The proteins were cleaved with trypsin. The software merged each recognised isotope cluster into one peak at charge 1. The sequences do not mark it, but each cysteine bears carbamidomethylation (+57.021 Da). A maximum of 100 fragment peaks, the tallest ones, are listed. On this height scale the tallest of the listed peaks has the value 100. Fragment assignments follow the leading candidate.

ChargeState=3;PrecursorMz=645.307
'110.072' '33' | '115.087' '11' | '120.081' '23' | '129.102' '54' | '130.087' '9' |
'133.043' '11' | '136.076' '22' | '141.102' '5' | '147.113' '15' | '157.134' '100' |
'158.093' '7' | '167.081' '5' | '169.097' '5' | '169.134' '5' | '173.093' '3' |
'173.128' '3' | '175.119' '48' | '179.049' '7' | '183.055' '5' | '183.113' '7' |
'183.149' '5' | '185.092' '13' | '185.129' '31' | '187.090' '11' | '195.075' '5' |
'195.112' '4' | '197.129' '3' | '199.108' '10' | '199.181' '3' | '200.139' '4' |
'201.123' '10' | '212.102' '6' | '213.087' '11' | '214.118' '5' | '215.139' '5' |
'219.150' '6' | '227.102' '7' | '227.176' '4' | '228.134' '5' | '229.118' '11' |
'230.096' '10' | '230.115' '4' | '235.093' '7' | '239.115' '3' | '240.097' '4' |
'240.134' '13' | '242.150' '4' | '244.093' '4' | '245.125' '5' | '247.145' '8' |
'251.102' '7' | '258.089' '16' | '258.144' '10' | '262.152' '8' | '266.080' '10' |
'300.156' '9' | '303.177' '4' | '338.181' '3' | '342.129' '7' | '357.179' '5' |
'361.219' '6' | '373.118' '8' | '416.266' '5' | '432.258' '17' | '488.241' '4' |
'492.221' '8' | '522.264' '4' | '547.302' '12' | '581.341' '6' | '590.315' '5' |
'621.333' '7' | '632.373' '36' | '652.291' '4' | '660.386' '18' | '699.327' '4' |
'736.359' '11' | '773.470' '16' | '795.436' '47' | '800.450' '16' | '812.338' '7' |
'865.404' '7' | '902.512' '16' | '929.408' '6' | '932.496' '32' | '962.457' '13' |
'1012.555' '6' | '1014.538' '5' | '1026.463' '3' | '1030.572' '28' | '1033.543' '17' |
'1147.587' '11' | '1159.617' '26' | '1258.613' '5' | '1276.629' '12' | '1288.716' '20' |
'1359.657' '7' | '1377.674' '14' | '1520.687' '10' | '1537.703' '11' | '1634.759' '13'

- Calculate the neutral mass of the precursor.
  1932.899 Da. Working: subtract the proton mass 1.00728 from the m/z, then multiply by 3.

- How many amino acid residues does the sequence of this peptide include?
  17 residues long.

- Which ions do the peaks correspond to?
  175.119 y1 +R | 262.152 y2 +S | 361.219 y3 +V | 432.258 y4 +A | 632.373 y6 +SI | 795.436 y7 +Y | 932.496 y8 +H | 1033.543 y9 +T | 1147.587 y10 +N | 1276.629 y11 +E | 1377.674 y12 +T | 1537.703 y13 +C | 1634.759 y14 +P | 185.129 b2 +AI | 300.156 b3 +D | 158.093 y1-NH3 | 245.125 y2-NH3 | 1258.613 y11-H2O | 1359.657 y12-H2O | 1520.687 y13-NH3 | 157.134 a2 | 173.128 SI-CO internal | 183.113 SI-H2O internal | 185.092 DP-CO internal | 201.123 SI internal | 213.087 DP internal | 229.118 ID internal | 230.096 PC-CO internal | 239.115 TH internal | 240.134 AVS-H2O internal | 244.093 EN internal | 251.102 YS internal | 258.089 PC internal | 258.144 AVS internal | 373.118 DPC internal | 110.072 Imm-H | 133.043 Imm-C(cam) | 136.076 Imm-Y

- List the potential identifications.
  AIDPCTENTHYSIAVSR [99%]